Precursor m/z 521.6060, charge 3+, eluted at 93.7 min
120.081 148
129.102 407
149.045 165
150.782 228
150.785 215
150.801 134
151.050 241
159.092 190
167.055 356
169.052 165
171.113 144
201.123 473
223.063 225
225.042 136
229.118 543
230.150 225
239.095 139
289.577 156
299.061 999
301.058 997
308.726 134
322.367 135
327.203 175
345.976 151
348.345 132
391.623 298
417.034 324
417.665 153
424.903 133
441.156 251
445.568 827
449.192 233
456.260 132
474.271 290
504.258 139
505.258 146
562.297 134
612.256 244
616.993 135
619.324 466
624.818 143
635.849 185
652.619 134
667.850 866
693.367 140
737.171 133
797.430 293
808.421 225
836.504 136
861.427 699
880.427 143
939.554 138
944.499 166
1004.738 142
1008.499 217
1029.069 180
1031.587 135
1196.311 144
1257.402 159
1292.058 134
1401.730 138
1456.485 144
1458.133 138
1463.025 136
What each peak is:
imm(F)	120.081
y1-18	129.102
imm(W)	159.092
a2	201.123
b2	229.118
PTK internal	327.203
y11^3	445.568
PTKF internal	474.271
y4	504.258
y10^2	619.324
y11-64^2	635.849
y11^2	667.850
y7-64	797.430
y7	861.427
y8-64	944.499
y8	1008.499
Proposed peptide: IDPTKFPM[Oxidation]LGNWK
Confidence: good
Precursor error: -0.1 ppm; Cleavages seen: 5 of 12; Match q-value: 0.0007; Source protein: Ubiquitin-conjugating enzyme E2 isoform (UBCX, Q8VZX3); Protein's organism: Chlamydomonas reinhardtii; Neutral mass: 1561.796 Da

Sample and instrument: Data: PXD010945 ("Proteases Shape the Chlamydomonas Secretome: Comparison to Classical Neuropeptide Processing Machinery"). The analysed material came from Chlamydomonas reinhardtii. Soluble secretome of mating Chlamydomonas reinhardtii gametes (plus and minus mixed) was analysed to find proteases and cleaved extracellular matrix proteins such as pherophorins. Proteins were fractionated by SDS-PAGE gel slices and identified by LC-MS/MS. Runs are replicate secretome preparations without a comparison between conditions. Proteolysis was carried out with trypsin. MS/MS acquired on Orbitrap Fusion.